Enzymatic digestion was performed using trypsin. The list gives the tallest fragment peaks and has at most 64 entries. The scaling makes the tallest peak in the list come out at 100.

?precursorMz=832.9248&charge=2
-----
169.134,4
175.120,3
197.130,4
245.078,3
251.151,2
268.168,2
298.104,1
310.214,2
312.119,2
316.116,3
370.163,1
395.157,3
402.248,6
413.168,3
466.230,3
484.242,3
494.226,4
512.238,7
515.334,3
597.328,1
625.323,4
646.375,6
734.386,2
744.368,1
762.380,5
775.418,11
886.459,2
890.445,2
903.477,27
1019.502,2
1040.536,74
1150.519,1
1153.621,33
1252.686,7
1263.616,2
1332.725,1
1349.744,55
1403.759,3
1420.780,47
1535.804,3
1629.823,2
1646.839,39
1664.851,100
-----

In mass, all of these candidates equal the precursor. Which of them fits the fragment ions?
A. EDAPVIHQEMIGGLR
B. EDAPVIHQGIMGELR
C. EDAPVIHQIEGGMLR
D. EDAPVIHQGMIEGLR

Candidate A: EDAPVIHQEMIGGLR.

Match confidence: 99%
What each peak is: 169.13 is PV-CO internal; 175.12 is y1+; 197.13 is PV internal; 245.08 is b2+; 251.15 is IH internal; 268.17 is APV internal; 298.10 is b3-H2O+; 310.21 is PVI internal; 316.12 is b3+; 395.16 is b4-H2O+; 402.25 is y4+; 413.17 is b4+; 484.24 is a5+; 494.23 is b5-H2O+; 512.24 is b5+; 515.33 is y5+; 597.33 is a6+; 625.32 is b6+; 646.38 is y6+; 734.39 is a7+; 744.37 is b7-H2O+; 762.38 is b7+; 775.42 is y7+; 886.46 is y8-NH3+; 890.45 is b8+; 903.48 is y8+; 1040.54 is y9+; 1150.52 is b10+; 1153.62 is y10+; 1252.69 is y11+; 1263.62 is b11+; 1332.73 is y12-NH3+; 1349.74 is y12+; 1403.76 is y13-NH3+; 1420.78 is y13+; 1535.80 is y14+; 1664.85 is precursor+